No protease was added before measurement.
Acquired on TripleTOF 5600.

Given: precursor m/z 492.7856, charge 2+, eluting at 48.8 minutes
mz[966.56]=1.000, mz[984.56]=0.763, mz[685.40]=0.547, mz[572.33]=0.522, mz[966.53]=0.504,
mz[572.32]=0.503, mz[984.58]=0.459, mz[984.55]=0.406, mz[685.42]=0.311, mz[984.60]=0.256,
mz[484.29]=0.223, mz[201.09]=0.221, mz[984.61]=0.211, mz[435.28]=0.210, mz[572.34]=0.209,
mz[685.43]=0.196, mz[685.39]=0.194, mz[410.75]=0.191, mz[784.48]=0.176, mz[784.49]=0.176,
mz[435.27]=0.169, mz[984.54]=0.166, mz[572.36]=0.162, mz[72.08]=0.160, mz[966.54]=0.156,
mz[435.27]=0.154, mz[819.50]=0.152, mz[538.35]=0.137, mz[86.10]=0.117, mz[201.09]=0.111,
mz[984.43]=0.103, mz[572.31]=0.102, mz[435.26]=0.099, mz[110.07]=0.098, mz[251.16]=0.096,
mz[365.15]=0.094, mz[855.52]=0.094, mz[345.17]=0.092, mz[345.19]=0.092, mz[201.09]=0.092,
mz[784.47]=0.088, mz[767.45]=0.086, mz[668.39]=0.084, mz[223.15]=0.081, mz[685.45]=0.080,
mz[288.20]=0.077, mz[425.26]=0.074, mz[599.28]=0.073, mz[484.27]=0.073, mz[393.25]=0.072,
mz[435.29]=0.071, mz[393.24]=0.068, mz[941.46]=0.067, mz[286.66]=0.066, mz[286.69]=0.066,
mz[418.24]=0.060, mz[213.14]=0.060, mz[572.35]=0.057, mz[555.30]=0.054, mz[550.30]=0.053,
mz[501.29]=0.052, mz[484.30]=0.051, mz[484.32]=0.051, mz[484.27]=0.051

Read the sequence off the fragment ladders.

Neutral precursor mass: 983.557 Da, from m/z 492.7856 at charge 2+.

y-ion ladder, read starting at the C-terminus, from H2O plus a proton (19.018):
y? 435.27: +416.25 = a gap, not read here
y? 572.33: +137.06 = H
y? 685.42: +113.09 = L/I
y? 784.48: +99.06 = V
y? 855.52: +71.04 = A
The last y ion falls 129.04 short of MH+, which corresponds to E

b-ion ladder, read starting at the N-terminus, from a single proton (1.007):
b2 201.09: +200.08 = a gap that fits A + E (order open)
b? 550.30: +349.21 = a gap, not read here
b? 819.50: +269.20 = a gap that fits L/I + R (order open)
Going from the last b ion to the whole peptide (MH+ minus water): 147.05 = F

That gives EAVLH[269.20]F; these steps do not settle the rest. I and L are not distinguished.

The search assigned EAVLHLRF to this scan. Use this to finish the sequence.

Gap 269.20 -> LR (269.185)
Total: 983.555 Da calculated, 983.557 Da from the precursor.

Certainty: 99%
Fragment ions: 86.10 imm. L/I | 110.07 imm. H | 201.09 b2 | 286.66 y4++ | 418.24 y3-NH3 | 435.27 y3 | 484.27 precursor-NH3++ | 550.30 b5 | 555.30 y4-NH3 | 572.33 y4 | 668.39 y5-NH3 | 685.42 y5 | 767.45 y6-NH3 | 784.48 y6 | 819.50 b7 | 855.52 y7 | 984.56 precursor